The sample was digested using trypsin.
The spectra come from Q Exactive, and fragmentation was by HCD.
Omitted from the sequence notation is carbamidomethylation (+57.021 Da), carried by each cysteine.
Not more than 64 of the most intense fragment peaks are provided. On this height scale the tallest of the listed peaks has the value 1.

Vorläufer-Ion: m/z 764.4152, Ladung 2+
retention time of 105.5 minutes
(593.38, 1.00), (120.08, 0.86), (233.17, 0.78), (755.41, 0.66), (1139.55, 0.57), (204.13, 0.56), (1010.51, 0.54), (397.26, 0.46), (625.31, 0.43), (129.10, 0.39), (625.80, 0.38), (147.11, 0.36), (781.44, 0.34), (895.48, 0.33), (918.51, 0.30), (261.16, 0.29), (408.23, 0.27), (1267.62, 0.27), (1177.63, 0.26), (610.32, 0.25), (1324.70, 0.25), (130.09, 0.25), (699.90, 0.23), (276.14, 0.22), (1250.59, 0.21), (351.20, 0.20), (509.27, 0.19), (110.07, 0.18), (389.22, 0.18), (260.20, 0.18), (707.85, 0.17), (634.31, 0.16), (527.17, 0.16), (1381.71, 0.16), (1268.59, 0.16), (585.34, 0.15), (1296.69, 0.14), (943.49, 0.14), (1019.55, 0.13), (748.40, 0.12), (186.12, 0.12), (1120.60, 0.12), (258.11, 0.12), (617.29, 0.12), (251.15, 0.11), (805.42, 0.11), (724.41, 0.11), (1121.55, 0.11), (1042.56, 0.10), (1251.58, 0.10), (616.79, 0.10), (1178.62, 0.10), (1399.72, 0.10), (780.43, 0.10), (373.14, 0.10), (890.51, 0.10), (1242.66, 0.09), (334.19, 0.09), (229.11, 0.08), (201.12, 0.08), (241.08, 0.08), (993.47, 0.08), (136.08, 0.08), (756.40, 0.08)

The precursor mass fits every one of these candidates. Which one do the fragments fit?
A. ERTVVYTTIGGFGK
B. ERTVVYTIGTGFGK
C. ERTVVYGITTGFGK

Choose C, ERTVVYGITTGFGK.

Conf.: 99%
Peaks accounted for: 120.08 = Imm-F, 129.10 = y1-H2O, 130.09 = y1-NH3, 136.08 = Imm-Y, 147.11 = y1, 186.12 = y2-H2O, 204.13 = y2, 351.20 = y3, 408.23 = y4, 509.27 = y5, 585.34 = b5, 610.32 = y6, 699.90 = y13^2, 748.40 = b6, 755.41 = prec-H2O^2, 780.43 = y8, 805.42 = b7, 890.51 = a8, 918.51 = b8, 943.49 = y9, 1019.55 = b9, 1042.56 = y10, 1120.60 = b10, 1177.63 = b11, 1242.66 = y12, 1296.69 = a12, 1324.70 = b12, 1381.71 = b13
Another precursor seems to contribute: LFQEDNGMPVHLK/2 at m/z 764.39, with 260.20 = y2, 261.16 = b2, 389.22 = b3, 397.26 = y3, 593.38 = y5, 724.41 = y6, 781.44 = y7, 895.48 = y8, 1010.51 = y9, 1139.55 = y10, 1267.62 = y11